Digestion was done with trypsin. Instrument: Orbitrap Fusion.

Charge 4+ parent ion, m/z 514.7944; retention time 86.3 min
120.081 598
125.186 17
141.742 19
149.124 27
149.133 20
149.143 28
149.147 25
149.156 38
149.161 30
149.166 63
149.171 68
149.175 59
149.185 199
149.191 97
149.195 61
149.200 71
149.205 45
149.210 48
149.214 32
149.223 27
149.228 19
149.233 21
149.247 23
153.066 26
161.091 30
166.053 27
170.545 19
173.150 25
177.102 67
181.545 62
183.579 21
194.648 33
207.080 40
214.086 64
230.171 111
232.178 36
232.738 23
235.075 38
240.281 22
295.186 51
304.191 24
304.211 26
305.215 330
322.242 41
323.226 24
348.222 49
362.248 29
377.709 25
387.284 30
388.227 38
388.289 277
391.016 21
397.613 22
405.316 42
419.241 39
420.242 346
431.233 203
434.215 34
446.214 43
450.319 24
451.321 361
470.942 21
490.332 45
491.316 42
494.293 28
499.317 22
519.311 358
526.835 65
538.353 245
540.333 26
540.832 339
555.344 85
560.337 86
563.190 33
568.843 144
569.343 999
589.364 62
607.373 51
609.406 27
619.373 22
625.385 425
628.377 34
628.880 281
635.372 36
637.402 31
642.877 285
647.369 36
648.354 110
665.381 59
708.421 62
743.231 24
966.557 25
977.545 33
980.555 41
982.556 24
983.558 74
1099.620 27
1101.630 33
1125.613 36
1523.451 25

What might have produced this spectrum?
[TMTpro]-DVEK[TMTpro]GFM[Oxidation]SSK[TMTpro] [99%]

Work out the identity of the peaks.
b(5)^2+ 569.343
F immonium 120.081
y(3) 625.385
y(1) 451.321
b(2) 519.311
b(1) 420.242
b(4)^2+ 540.832
cleaved tag 305.215
b(6)^2+ 642.877
y(2) 538.353
b(3) 648.354
b(5)-H2O^2+ 560.337
y(4)-CH4SO 708.421
y(3)-H2O 607.373
K[TMTpro]G internal 490.332
a(2) 491.316
M[Oxidation]S-CO internal 207.080
M[Oxidation]S internal 235.075
K[TMTpro]GF internal 637.402
y(4)-H2O^2+ 377.709
y(3)-H2O^2+ 304.191
EK[TMTpro]G internal 619.373

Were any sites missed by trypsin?
Missed cleavage count: 1; located after K4.

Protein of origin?
Dynamin-1 (Dnm1, P39053), residues 574 to 583 (shared; other genes: 1).

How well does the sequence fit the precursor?
Calculated m/z 514.7946 implies an error of -0.3 ppm.